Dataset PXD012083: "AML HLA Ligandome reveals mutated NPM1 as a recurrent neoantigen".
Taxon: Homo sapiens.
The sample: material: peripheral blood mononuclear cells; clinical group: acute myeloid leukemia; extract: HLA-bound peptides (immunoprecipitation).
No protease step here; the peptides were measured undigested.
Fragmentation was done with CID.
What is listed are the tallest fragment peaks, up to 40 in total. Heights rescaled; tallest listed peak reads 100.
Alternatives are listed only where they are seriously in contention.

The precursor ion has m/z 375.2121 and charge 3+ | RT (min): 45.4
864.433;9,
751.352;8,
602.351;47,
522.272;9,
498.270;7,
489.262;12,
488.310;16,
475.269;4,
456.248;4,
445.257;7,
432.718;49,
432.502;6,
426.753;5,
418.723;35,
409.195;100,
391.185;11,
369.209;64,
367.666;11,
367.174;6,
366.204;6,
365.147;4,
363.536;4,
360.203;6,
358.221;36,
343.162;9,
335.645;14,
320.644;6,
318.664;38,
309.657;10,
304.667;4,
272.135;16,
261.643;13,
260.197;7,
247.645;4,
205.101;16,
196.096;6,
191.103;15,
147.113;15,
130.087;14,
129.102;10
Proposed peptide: RDHINDIIK [high]
Modified residues: none
Explained intensity: 80%
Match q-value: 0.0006
Protein match: Ras GTPase-activating-like protein IQGAP1 (IQGAP1, P46940)
Position in protein: 833-841
Order not fixed by the main ion series: R1-D2
Peak annotations:
ion	m/z
y(1)-H2O	129.10
y(1)-NH3	130.09
y(1)	147.11
b(3)-H2O^2	196.10
b(3)^2	205.10
y(2)	260.20
b(4)^2	261.64
b(2)	272.14
b(5)-H2O^2	309.66
b(5)^2	318.66
int(IND)	343.16
y(6)^2	358.22
b(6)-H2O^2	367.17
b(6)-NH3^2	367.67
parent-H2O^3	369.21
b(3)-H2O	391.19
b(3)	409.20
y(7)^2	426.75
b(7)^2	432.72
int(INDI)	456.25
y(4)	488.31
b(8)^2	489.26
y(5)	602.35
b(6)	751.35
b(7)	864.43